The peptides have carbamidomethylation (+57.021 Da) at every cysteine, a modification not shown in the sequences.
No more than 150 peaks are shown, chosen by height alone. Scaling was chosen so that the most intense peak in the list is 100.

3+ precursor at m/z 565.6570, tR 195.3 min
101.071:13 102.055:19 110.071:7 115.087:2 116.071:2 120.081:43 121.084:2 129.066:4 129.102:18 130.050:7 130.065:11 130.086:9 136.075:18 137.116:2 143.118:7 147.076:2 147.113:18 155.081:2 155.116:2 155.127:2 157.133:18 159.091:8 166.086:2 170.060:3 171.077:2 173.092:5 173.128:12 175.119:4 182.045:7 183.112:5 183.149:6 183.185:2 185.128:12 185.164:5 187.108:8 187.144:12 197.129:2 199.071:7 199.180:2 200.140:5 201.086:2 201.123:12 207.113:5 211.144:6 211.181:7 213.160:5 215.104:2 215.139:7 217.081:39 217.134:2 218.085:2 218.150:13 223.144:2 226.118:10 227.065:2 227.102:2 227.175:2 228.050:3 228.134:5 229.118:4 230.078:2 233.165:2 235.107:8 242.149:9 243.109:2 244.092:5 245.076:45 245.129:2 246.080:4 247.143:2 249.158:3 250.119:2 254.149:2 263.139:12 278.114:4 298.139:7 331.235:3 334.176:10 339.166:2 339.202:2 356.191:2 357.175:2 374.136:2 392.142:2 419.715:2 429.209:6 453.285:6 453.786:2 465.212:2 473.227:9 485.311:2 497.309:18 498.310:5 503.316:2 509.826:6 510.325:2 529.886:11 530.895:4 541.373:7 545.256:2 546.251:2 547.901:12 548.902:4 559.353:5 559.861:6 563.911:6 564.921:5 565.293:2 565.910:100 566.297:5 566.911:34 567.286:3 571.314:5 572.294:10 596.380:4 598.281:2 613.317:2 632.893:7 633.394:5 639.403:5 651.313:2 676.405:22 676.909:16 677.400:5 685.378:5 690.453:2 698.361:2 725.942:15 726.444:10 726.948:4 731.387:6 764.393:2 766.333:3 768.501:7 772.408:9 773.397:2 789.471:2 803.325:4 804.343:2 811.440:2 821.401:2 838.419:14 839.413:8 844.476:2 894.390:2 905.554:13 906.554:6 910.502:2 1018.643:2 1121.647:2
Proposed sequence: N(deam)EVSFVIHNLPIIAK (0.99)
Theoretical neutral mass: 1693.9403 Da
Precursor mass error: +5.2 ppm
Matched intensity: 36%
Backbone bonds with an ion: 11 of 14
From protein: Selenide, water dikinase 2 (SEPHS2, Q99611)
Species: Homo sapiens
Residues whose order the peaks leave open: N1-E2, N9-L10, P11-I12
Assignments: [(102.055, "imm. E"), (110.071, "imm. H"), (120.081, "imm. F"), (121.084, "imm. F isotope"), (129.102, "y1-H2O"), (130.086, "y1-NH3"), (147.113, "y1"), (200.140, "y2-H2O"), (201.123, "y2-NH3"), (217.081, "a2"), (218.085, "a2 isotope"), (218.150, "y2"), (227.065, "b2-H2O"), (228.050, "b2-NH3"), (245.076, "b2"), (246.080, "b2 isotope"), (331.235, "y3"), (334.176, "VSF internal"), (453.285, "y8++"), (453.786, "y8++ isotope"), (509.826, "y9++"), (510.325, "y9++ isotope"), (541.373, "y5"), (559.353, "y10++"), (632.893, "y11++"), (633.394, "y11++ isotope"), (676.405, "y12++"), (676.909, "y12++ isotope"), (725.942, "y13++"), (726.444, "y13++ isotope"), (726.948, "y13++ 2nd isotope"), (768.501, "y7"), (905.554, "y8"), (906.554, "y8 isotope"), (1018.643, "y9")]

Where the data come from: Biological source: Homo sapiens. The sample: material: prostate tissue (FFPE radical prostatectomy); extract: whole cell protein extract, SAX fractionated; method: Super-SILAC spike-in reference, Q Exactive. Digestion of the proteins employed trypsin. Fragmentation was done with HCD.